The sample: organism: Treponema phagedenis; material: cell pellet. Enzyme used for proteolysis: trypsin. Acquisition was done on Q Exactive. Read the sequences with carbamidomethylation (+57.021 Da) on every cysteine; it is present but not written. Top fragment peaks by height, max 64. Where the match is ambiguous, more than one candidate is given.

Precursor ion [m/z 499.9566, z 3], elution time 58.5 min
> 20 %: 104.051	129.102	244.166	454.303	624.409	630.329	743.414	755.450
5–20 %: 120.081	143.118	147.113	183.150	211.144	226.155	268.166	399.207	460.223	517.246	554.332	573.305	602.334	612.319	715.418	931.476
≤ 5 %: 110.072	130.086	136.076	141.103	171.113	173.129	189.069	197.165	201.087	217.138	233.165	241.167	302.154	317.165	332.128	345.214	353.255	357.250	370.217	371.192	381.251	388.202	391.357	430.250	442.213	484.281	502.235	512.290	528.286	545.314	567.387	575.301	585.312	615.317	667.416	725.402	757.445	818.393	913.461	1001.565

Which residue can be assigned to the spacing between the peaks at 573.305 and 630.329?
With a residue mass of 57.021, glycine (G) matches the gap of 57.024.

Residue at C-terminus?
Residue: lysine (K).

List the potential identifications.
- KMAEIGIMGIPIPK: confident, 99%

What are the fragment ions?
immonium M at 104.051, y1-18 at 129.102, y1-17 at 130.086, internal-IG-28 at 143.118, y1 at 147.113, internal-IG at 171.113, internal-IP-28 at 183.150, internal-MG at 189.069, internal-AE at 201.087, internal-IP at 211.144, y2-18 at 226.155, y2 at 244.166, internal-GIP at 268.166, internal-GIM at 302.154, internal-MAE at 332.128, y3 at 357.250, internal-AEIG at 371.192, internal-GIPI at 381.251, internal-MGIP at 399.207, b4-18 at 442.213, y4 at 454.303, b4 at 460.223, a5 at 545.314, y5 at 567.387, b5 at 573.305, a6 at 602.334, b6-18 at 612.319, y6 at 624.409, b6 at 630.329, a7 at 715.418, b7-18 at 725.402, b7 at 743.414, y7 at 755.450, b9-18 at 913.461, b9 at 931.476

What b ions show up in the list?
b4, b5, b6, b7 and b9.

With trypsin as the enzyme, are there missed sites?
1 missed: after K1.